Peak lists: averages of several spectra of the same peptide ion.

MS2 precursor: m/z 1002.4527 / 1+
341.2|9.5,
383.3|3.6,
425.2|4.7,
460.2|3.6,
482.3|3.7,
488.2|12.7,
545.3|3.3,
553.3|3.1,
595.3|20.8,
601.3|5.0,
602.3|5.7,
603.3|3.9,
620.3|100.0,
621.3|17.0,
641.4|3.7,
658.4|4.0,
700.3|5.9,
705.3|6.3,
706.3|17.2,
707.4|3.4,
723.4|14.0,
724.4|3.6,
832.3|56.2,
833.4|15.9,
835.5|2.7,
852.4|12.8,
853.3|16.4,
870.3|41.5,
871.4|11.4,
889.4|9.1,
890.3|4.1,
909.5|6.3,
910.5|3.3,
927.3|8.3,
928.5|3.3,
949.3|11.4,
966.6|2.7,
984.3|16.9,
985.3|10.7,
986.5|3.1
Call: LGPDPDQFGG
P(correct): 99%
Molecular formula: C44H63N11O16
Bond coverage: 7 of 9
Species: Escherichia coli
Peak assignments:
341.2|9.5 unassigned,
383.3|3.6 unassigned,
425.2|4.7 unassigned,
460.2|3.6 unassigned,
482.3|3.7 unassigned,
488.2|12.7 unassigned,
545.3|3.3 unassigned,
553.3|3.1 unassigned,
595.3|20.8 b6,
601.3|5.0 unassigned,
602.3|5.7 unassigned,
603.3|3.9 unassigned,
620.3|100.0 y6,
621.3|17.0 y6 M+1,
641.4|3.7 unassigned,
658.4|4.0 unassigned,
700.3|5.9 unassigned,
705.3|6.3 b7-H2O,
706.3|17.2 unassigned,
707.4|3.4 unassigned,
723.4|14.0 b7,
724.4|3.6 b7 M+1,
832.3|56.2 y8,
833.4|15.9 y8 M+1,
835.5|2.7 unassigned,
852.4|12.8 b8-H2O,
853.3|16.4 unassigned,
870.3|41.5 b8,
871.4|11.4 unassigned,
889.4|9.1 y9,
890.3|4.1 y9 M+1,
909.5|6.3 unassigned,
910.5|3.3 unassigned,
927.3|8.3 b9,
928.5|3.3 unassigned,
949.3|11.4 unassigned,
966.6|2.7 unassigned,
984.3|16.9 unassigned,
985.3|10.7 unassigned,
986.5|3.1 unassigned

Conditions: Derived from Escherichia coli. Peptides were fragmented with CID. Fragments were measured at unit resolution, so match them within 0.5 m/z.